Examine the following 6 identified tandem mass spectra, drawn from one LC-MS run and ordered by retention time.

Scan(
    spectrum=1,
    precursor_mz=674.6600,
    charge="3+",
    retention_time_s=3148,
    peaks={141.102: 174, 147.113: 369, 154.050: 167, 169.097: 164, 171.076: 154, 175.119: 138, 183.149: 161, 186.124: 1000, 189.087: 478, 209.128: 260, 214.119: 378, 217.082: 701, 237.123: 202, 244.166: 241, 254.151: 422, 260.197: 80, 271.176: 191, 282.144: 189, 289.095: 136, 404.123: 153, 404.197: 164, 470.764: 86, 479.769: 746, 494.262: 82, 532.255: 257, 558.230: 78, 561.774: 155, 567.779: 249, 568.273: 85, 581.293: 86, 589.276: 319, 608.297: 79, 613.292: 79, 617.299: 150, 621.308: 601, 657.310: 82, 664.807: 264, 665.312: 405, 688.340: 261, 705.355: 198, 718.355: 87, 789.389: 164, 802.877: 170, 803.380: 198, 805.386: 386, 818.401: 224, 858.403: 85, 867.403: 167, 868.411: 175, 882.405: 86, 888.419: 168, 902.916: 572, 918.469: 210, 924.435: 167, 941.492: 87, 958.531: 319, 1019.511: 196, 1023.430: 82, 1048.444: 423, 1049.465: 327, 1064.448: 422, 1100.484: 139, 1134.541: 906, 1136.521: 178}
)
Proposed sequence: RSDVMVTC(+57.02)DPTADRGTLK
Match confidence: good, 90%
Mass error: -4.4 ppm
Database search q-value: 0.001
Labelled peaks: y1 at 147.113 | y2 at 260.197 | y9 at 958.531 | y9 2+ at 479.769 | y11 2+ at 617.299 | b5 at 589.276 | b6 at 688.340 | b7 at 789.389 | b9 at 1064.448 | y9-H2O 2+ at 470.764 | y11-H2O 2+ at 608.297 | y17-H2O 2+ at 924.435

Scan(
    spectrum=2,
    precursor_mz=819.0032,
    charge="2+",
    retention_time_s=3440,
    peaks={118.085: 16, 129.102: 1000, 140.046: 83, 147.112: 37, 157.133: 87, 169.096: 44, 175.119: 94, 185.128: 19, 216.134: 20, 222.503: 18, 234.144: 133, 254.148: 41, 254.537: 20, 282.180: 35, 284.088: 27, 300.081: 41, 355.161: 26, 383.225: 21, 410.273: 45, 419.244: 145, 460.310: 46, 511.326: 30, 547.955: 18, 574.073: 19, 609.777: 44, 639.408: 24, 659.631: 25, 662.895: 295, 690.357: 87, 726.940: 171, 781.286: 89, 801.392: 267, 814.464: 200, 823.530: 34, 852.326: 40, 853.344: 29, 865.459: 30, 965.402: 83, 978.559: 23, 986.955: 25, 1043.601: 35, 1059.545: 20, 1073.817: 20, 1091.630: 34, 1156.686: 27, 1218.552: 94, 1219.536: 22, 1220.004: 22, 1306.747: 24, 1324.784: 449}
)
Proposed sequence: AIKPALTKPAADLISK
Match confidence: firm, 99%
Mass error: -0.3 ppm
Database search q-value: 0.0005
Labelled peaks: y1 at 147.112 | y2 at 234.144 | y4 at 460.310 | y8 at 814.464 | y10 at 1043.601 | y11 at 1156.686 | y13 at 1324.784 | y13 2+ at 662.895 | y14 2+ at 726.940 | b2 at 185.128 | b4 at 410.273 | b8 at 823.530 | y1-H2O at 129.102 | y2-H2O at 216.134 | a2 at 157.133 | int PAL at 282.180 | int PAAD at 355.161 | int PALT at 383.225

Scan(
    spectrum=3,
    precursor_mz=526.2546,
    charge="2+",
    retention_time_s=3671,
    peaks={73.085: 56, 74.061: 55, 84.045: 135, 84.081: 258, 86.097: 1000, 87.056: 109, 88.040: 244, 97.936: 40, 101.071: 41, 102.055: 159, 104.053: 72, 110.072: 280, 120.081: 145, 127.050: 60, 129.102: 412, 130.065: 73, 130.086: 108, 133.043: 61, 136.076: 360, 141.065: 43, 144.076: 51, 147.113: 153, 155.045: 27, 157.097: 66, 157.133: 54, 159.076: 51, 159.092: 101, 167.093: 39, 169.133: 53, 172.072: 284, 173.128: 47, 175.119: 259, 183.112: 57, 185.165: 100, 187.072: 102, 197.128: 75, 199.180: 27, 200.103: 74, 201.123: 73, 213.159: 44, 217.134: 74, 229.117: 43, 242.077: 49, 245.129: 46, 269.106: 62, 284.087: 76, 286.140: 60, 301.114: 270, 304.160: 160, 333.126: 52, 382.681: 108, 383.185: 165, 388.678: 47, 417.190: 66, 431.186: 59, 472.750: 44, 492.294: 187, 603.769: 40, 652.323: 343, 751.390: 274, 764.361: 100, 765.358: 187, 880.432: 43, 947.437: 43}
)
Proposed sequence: NGEVC(+57.02)GFIR
Match confidence: firm, 99%
Mass error: +2.8 ppm
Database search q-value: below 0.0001
Labelled peaks: y1 at 175.119 | y4 at 492.294 | y5 at 652.323 | y6 at 751.390 | y7 at 880.432 | b2 at 172.072 | b3 at 301.114 | b2-NH3 at 155.045 | b3-NH3 at 284.087 | a1 at 87.056 | a2 at 144.076 | int GEV at 286.140 | imm. E-H2O at 84.045 | imm. L/I at 86.097 | imm. E at 102.055 | imm. F at 120.081 | imm. C(cam) at 133.043

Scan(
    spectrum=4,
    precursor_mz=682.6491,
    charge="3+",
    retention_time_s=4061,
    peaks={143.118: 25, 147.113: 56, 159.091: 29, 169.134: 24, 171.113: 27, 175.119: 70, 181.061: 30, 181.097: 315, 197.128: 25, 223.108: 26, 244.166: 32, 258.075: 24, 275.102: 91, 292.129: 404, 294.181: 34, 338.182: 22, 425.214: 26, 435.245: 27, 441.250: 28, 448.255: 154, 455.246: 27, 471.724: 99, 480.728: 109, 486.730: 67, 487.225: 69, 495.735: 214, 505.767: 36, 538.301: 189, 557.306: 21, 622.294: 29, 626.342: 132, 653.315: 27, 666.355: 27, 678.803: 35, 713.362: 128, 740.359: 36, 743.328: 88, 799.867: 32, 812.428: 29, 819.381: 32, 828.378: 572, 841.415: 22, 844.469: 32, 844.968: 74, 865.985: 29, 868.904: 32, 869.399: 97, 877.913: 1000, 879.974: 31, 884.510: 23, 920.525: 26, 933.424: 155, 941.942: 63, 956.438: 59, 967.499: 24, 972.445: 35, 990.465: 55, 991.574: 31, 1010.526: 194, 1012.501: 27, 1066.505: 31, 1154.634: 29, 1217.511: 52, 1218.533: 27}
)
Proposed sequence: YQVGLERDESESDISYR
Match confidence: firm, 99%
Mass error: -4.1 ppm
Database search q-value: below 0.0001
Labelled peaks: y1 at 175.119 | y2 at 338.182 | y3 at 425.214 | y4 at 538.301 | y6 at 740.359 | y7 at 869.399 | y8 at 956.438 | y11 2+ at 678.803 | y12 2+ at 743.328 | y13 2+ at 799.867 | y14 2+ at 828.378 | y15 2+ at 877.913 | y16 2+ at 941.942 | b2 at 292.129 | y14-H2O 2+ at 819.381 | y15-H2O 2+ at 868.904 | y16-NH3 2+ at 933.424 | b2-NH3 at 275.102 | int GL-CO at 143.118 | int GL at 171.113

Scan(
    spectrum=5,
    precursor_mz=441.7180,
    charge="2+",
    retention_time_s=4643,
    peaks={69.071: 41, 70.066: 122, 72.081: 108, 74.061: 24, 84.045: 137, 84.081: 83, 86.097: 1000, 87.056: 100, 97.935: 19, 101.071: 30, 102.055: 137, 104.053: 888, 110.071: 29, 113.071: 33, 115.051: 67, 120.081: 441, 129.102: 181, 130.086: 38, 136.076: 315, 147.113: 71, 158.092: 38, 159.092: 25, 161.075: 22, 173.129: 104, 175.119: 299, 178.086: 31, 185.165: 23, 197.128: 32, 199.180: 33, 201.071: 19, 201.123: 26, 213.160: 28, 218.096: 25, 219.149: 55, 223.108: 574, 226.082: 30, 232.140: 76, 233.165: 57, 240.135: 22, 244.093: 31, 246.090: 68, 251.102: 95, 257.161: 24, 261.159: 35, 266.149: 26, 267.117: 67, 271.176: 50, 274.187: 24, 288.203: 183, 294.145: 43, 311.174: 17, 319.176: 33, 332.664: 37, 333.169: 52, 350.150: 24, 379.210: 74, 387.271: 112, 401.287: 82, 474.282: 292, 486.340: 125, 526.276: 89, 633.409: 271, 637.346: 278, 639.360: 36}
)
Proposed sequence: GGMYWLR
Match confidence: firm, 98%
Mass error: -0.4 ppm
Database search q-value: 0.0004
Labelled peaks: y1 at 175.119 | y2 at 288.203 | y3 at 474.282 | y4 at 637.346 | y4 2+ at 319.176 | b2 at 115.051 | b3 at 246.090 | y1-NH3 at 158.092 | y2-NH3 at 271.176 | a2 at 87.056 | a3 at 218.096 | int YW at 350.150 | imm. L/I at 86.097 | imm. M at 104.053 | imm. Y at 136.076 | imm. W at 159.092

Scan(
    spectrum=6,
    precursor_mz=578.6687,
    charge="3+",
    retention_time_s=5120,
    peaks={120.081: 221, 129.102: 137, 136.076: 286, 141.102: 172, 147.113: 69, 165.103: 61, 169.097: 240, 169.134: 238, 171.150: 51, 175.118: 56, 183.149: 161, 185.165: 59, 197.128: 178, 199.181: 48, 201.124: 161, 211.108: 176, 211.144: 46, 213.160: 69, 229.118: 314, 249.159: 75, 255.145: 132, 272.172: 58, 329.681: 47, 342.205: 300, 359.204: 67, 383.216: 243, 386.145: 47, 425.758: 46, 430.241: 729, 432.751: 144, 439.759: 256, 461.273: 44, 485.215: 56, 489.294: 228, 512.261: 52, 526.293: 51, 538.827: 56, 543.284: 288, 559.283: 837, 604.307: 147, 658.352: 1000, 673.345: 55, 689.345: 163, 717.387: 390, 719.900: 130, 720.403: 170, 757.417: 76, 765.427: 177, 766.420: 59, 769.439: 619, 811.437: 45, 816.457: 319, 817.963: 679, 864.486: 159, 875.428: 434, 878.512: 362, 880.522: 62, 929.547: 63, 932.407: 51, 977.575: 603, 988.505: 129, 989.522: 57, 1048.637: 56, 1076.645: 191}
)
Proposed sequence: VPVLRPSDLVVEASPR
Match confidence: firm, 99%
Mass error: +0.4 ppm
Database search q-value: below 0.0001
Labelled peaks: y1 at 175.118 | y2 at 272.172 | y3 at 359.204 | y4 at 430.241 | y5 at 559.283 | y6 at 658.352 | y6 2+ at 329.681 | y7 at 757.417 | y13 2+ at 719.900 | y14 2+ at 769.439 | y15 2+ at 817.963 | b2 at 197.128 | b8 at 864.486 | b8 2+ at 432.751 | b9 at 977.575 | b9 2+ at 489.294 | b10 at 1076.645 | b10 2+ at 538.827 | y2-NH3 at 255.145 | a2 at 169.134 | int VL-CO at 185.165 | int DL-CO at 201.124 | int VL at 213.160 | int DL at 229.118 | y13 2+ iso1 at 720.403

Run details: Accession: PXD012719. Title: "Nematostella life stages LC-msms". The sample under study is from Nematostella vectensis. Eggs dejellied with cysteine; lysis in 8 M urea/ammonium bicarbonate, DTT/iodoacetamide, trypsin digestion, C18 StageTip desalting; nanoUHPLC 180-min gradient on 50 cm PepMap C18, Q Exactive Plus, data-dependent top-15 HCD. Enzymatic digestion was performed using trypsin. The technique used to fragment the peptides was HCD.